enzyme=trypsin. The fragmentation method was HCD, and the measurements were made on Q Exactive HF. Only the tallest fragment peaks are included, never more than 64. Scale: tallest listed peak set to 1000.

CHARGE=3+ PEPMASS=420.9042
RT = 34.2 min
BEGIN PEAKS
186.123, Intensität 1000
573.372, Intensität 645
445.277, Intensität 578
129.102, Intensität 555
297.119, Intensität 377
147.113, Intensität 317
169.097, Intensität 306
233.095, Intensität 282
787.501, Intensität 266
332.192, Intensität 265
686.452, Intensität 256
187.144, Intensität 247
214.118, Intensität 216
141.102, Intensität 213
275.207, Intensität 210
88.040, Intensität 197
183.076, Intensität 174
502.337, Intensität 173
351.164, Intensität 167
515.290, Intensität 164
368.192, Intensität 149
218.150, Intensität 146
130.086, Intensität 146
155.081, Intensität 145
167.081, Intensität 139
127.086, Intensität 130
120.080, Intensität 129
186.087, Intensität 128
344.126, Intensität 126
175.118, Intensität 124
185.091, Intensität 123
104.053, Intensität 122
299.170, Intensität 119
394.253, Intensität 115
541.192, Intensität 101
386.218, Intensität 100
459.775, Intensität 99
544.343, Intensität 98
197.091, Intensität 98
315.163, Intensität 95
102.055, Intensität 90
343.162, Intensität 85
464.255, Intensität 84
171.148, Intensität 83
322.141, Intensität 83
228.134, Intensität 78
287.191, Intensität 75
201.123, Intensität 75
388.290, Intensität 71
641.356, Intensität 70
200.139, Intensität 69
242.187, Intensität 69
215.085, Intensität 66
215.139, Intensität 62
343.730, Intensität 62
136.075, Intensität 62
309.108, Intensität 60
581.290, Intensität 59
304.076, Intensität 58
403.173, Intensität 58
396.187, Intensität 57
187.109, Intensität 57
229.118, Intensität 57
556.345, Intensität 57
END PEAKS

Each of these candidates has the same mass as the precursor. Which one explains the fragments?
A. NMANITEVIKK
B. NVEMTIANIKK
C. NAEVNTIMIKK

B
b and y ions with a match: 3 for A, 13 for B and 4 for C.

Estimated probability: 99%
Marked peaks: 102.055 imm E; 104.053 imm M; 129.102 y1-18; 130.086 y1-17; 147.113 y1; 186.123 a2; 197.091 b2-17; 214.118 b2; 275.207 y2; 287.191 y5^2; 299.170 int IAN; 315.163 a3; 343.162 b3; 343.730 y6^2; 388.290 y3; 394.253 y7^2; 459.775 y8^2; 502.337 y4; 515.290 y9-18^2; 556.345 y5-17; 573.372 y5; 686.452 y6; 787.501 y7